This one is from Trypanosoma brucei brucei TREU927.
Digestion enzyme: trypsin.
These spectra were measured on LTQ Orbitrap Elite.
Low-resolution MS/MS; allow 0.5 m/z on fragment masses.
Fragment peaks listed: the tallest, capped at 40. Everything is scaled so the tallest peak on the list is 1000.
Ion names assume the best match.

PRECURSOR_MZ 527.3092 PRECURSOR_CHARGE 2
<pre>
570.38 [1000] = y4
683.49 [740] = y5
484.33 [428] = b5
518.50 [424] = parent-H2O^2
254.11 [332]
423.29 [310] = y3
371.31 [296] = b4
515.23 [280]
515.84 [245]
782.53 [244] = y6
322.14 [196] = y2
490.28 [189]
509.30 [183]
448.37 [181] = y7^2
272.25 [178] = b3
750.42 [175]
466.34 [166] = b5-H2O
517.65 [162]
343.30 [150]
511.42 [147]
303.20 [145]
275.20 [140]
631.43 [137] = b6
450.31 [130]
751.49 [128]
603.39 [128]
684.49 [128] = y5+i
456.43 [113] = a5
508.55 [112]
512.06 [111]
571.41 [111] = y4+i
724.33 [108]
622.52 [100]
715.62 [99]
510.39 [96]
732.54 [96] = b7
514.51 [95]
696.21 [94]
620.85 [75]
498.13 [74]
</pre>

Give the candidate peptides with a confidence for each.
ASLVLFTFR (prob. 99%)